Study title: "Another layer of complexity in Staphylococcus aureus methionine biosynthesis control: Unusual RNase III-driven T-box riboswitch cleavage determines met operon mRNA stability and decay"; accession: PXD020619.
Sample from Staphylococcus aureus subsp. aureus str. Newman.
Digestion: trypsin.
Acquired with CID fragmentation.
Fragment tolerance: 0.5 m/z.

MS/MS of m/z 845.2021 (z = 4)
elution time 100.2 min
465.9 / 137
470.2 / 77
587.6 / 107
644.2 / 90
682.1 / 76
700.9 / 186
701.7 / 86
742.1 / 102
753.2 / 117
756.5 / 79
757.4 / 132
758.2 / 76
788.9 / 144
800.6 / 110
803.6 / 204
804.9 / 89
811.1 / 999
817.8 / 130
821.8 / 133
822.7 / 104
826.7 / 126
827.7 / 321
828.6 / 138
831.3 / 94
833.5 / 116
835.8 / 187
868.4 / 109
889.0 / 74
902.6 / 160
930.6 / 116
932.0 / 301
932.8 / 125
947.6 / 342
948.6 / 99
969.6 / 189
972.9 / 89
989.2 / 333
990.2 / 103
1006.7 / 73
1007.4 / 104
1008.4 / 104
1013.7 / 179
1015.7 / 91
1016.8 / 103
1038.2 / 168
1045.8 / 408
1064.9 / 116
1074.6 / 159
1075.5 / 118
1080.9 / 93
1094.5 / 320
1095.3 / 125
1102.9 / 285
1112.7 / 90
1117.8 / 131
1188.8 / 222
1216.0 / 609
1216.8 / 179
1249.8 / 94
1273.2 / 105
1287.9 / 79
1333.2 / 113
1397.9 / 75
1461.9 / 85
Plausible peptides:
1) HQKPTQLNPEGGILETEAAIHVSNVQLLDPK picked at isotope +1 (prob. 0.35)
Annotation:
mz,ion
1013.7,y9
1112.7,y10
1249.8,y11
682.1,y12++
753.2,y14++
868.4,y16++
989.2,y18++
1045.8,y19++
1102.9,y21++
1216.0,y23++
811.1,y23+++
1273.2,y24++
1038.2,y29+++
1080.9,y30+++
833.5,b7
947.6,b8
587.6,b10++
1287.9,b12
700.9,b13++
757.4,b14++
821.8,b15++
972.9,b18++
1008.4,b19++
1064.9,b20++
788.9,b22+++
889.0,b25+++
930.6,b8-NH3
817.8,y15++ or b23+++
948.6,b8 iso1